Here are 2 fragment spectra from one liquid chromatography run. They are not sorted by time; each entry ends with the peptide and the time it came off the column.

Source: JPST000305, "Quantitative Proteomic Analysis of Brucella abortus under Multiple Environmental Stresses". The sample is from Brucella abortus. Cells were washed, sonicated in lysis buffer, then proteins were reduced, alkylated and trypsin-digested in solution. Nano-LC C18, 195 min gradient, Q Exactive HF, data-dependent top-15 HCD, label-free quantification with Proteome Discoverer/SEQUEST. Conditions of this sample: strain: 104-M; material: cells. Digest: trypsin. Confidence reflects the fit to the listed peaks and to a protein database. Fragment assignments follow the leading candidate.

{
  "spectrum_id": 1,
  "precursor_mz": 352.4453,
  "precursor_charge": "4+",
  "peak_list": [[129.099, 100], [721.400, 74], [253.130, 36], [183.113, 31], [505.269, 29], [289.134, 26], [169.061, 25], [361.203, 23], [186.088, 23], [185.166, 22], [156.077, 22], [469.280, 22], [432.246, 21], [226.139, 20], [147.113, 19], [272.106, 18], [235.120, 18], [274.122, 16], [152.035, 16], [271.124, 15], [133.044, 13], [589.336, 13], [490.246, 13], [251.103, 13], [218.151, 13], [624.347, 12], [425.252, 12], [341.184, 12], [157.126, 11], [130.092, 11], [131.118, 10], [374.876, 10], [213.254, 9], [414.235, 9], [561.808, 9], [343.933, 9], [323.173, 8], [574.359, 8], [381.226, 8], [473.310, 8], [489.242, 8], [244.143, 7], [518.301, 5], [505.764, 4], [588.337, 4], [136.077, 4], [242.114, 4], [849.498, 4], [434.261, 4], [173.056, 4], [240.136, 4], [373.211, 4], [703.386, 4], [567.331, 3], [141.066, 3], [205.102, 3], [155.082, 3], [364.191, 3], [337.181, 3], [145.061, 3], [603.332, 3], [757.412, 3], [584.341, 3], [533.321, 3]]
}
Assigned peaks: 156.077 y1 | 253.130 y2 | 381.226 y3 | 567.331 y5 | 624.347 y6 | 721.400 y7 | 361.203 y7^2+ | 849.498 y8 | 425.252 y8^2+ | 505.269 y9^2+ | 337.181 y9^3+ | 561.808 y10^2+ | 374.876 y10^3+ | 186.088 b2 | 235.120 y2-18 | 703.386 y7-18 | 169.061 b2-17 | 242.114 internal PGS | 341.184 internal PGSV | 469.280 internal PGSVK | 133.044 immonium C(cam)
Match: GQVLC(cam)KPGSVKPH
Reliability: near certain
tR = 16.3 min

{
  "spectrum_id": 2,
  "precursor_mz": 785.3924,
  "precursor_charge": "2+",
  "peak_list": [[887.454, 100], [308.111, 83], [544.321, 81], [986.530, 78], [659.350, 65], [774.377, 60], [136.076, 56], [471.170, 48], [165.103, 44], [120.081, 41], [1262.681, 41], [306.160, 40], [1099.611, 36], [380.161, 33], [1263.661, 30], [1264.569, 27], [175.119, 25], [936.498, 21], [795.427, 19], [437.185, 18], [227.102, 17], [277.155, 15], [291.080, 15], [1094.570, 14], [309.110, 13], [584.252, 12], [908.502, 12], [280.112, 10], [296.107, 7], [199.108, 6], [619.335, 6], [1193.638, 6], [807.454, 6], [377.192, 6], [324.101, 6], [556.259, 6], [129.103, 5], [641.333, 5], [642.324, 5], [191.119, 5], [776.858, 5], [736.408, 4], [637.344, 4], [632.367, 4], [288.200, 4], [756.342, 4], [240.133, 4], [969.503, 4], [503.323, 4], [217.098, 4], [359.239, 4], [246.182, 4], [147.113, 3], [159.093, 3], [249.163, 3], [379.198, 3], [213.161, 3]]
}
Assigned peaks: 175.119 y1 | 288.200 y2 | 359.239 y3 | 544.321 y5 | 659.350 y6 | 774.377 y7 | 887.454 y8 | 986.530 y9 | 1099.611 y10 | 1262.681 y11 | 308.111 b2 | 471.170 b3 | 584.252 b4 | 642.324 y6-17 | 969.503 y9-17 | 1264.569 b11-18 | 280.112 a2 | 556.259 a4 | 213.161 internal LV | 277.155 internal YL | 296.107 internal C(cam)Y-28 | 324.101 internal C(cam)Y | 437.185 internal C(cam)YL | 120.081 immonium F | 136.076 immonium Y
Match: FC(cam)YLVLDN(deam)GQALR
Reliability: near certain
tR = 61.4 min